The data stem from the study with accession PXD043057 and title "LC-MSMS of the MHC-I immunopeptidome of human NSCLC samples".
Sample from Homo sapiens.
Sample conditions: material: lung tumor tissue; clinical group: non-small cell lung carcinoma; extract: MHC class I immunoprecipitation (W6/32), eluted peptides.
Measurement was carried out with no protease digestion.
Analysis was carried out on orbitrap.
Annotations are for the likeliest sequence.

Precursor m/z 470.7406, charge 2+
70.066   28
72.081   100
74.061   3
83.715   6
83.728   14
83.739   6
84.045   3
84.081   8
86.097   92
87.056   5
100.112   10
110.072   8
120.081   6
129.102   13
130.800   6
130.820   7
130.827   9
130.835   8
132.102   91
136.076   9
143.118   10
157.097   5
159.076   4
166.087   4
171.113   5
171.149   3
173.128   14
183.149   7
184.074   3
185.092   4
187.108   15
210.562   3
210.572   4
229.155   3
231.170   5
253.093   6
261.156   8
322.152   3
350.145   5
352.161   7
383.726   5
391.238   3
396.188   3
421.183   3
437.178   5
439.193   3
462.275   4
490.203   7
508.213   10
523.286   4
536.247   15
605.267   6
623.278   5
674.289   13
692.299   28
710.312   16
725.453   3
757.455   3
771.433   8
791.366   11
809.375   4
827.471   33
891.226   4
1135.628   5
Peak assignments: imm. V (72.081) | imm. L/I (86.097) | y1 (132.102) | b7-H2O (692.299) | imm. P (70.066) | b7 (710.312) | b5 (536.247) | int VS (187.108) | b8-H2O (791.366) | imm. H (110.072) | int HDV (352.161) | int HD (253.093) | b6-H2O (605.267) | a2 (157.097) | b4 (437.178) | y2 (231.170) | b6 (623.278) | int PHD (350.145) | b8 (809.375) | b2 (185.092) | int HDVS (439.193) | b8-H2O 2+ (396.188) | b3 (322.152)
Candidate sequences:
#1 SPHDVSSVL (confidence 0.98)
Molecular formula: C40H65N11O15; Calculated mass: 939.4662 Da; Precursor error: +0.5 ppm; Explained intensity: 62%; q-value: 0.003; Precursor neutral mass: 939.467 Da; Order not shown by the fragments: S1-P2